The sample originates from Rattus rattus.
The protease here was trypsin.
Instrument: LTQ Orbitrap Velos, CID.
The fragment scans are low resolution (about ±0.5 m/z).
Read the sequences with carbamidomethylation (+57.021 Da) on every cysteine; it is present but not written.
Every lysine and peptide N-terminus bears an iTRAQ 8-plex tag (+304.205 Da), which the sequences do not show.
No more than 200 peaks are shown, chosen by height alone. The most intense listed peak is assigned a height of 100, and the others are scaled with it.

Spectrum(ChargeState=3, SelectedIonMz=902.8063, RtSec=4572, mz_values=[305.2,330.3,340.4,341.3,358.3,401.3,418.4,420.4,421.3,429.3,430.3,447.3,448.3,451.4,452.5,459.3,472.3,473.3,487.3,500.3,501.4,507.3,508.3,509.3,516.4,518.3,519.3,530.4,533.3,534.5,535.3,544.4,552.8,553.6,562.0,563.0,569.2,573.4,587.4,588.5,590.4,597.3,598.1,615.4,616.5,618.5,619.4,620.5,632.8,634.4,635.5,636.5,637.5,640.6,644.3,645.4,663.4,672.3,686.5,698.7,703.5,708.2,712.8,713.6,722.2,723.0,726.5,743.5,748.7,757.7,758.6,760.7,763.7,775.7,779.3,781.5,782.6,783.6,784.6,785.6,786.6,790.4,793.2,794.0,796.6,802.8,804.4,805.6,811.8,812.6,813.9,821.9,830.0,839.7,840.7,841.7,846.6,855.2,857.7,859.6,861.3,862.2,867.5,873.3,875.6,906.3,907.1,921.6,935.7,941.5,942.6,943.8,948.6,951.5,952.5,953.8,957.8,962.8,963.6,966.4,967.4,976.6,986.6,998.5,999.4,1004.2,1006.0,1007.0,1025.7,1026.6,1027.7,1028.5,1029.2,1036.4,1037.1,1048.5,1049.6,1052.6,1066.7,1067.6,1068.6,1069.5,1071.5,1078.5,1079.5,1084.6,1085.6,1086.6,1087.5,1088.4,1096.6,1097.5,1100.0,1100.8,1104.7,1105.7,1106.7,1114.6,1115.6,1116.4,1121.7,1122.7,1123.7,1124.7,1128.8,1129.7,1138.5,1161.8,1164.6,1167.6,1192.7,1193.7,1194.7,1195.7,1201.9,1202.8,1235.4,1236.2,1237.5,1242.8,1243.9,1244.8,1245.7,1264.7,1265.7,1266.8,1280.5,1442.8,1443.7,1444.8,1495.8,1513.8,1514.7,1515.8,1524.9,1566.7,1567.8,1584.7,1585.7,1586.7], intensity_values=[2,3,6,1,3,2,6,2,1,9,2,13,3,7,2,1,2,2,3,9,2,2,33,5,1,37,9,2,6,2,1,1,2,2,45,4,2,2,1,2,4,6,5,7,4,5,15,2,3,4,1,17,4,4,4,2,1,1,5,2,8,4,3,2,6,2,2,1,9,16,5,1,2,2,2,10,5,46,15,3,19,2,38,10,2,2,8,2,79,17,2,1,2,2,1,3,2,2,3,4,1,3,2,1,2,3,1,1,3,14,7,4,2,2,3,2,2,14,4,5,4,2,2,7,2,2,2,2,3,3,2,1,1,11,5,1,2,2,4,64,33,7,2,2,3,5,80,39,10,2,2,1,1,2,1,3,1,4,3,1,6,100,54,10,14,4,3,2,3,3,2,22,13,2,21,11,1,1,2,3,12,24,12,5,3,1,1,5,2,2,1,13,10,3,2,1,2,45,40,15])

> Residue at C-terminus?
Lysine (K).

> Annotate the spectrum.
451.4 (y1 +K) | 508.3 (y2 +G) | 636.5 (y3 +Q) | 783.6 (y4 +F) | 1025.7 (y6 +EL) | 1122.7 (y7 +P) | 562.0 (y7²⁺) | 1193.7 (y8 +A) | 1264.7 (y9 +A) | 811.8 (y12²⁺ +PPY) | 855.2 (y13²⁺ +S) | 1037.1 (y16²⁺ +FCG) | 418.4 (b1 +L) | 533.3 (b2 +D) | 634.4 (b3 +T) | 781.5 (b4 +F) | 941.5 (b5 +C) | 998.5 (b6 +G) | 1085.6 (b7 +S) | 1442.8 (b10 +PPY) | 1513.8 (b11 +A) | 757.7 (b11²⁺) | 1584.7 (b12 +A) | 793.2 (b12²⁺) | 962.8 (b15²⁺ +PEL) | 1128.8 (b18²⁺ +FQG) | 619.4 (y3-NH3) | 1067.6 (b7-H2O) | 1164.6 (b8-H2O) | 452.5 (y1 M+1) | 509.3 (y2 M+1) | 534.5 (b2 M+1) | 620.5 (y3-NH3 M+1) | 635.5 (b3 M+1) | 637.5 (y3 M+1) | 782.6 (b4 M+1) | 784.6 (y4 M+1) | 942.6 (b5 M+1) | 999.4 (b6 M+1) | 1068.6 (b7-H2O M+1) | 1086.6 (b7 M+1) | 1123.7 (y7 M+1) | 1194.7 (y8 M+1) | 1265.7 (y9 M+1) | 1443.7 (b10 M+1) | 1514.7 (b11 M+1) | 1585.7 (b12 M+1)

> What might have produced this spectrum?
LDTFCGSPPYAAPELFQGK
Reliability: 99%

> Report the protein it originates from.
Serine/threonine-protein kinase MARK1 (Mark1, O08678, Rattus norvegicus), residues 213 to 231 (shared; other genes: 3).